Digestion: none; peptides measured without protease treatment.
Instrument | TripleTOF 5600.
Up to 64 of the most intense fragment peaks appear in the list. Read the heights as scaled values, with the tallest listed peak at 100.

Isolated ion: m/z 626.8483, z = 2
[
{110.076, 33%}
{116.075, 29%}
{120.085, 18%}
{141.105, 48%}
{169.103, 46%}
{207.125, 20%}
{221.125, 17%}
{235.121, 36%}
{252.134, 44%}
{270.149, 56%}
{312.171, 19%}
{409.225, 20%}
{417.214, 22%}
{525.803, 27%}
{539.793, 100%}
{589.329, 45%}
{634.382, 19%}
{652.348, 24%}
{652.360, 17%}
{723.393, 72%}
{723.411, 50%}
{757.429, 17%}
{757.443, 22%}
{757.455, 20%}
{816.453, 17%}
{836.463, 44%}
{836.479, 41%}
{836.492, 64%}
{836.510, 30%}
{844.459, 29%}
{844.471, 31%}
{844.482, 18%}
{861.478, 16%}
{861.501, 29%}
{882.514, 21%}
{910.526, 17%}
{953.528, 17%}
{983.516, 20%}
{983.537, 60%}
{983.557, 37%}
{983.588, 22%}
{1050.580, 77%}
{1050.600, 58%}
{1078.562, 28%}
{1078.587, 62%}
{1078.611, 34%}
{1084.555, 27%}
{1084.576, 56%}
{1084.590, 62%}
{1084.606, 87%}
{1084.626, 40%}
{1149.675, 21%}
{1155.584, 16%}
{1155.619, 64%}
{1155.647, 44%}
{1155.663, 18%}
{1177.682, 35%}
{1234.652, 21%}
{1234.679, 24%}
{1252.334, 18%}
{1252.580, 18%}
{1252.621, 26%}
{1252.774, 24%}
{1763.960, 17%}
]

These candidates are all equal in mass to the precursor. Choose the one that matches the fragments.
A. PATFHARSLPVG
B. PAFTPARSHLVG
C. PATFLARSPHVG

Choice C, PATFLARSPHVG.

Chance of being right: 99%
Fragment assignments:
ion	m/z
a2	141.105
b2	169.103
b3-18	252.134
b3	270.149
y3	312.171
y4	409.225
b4	417.214
b10^2	539.793
b11^2	589.329
y6	652.348
y7	723.393
b7	757.429
y8	836.479
b8	844.471
y9	983.537
a10	1050.580
b10	1078.587
y10	1084.590
y11	1155.619
b11	1177.682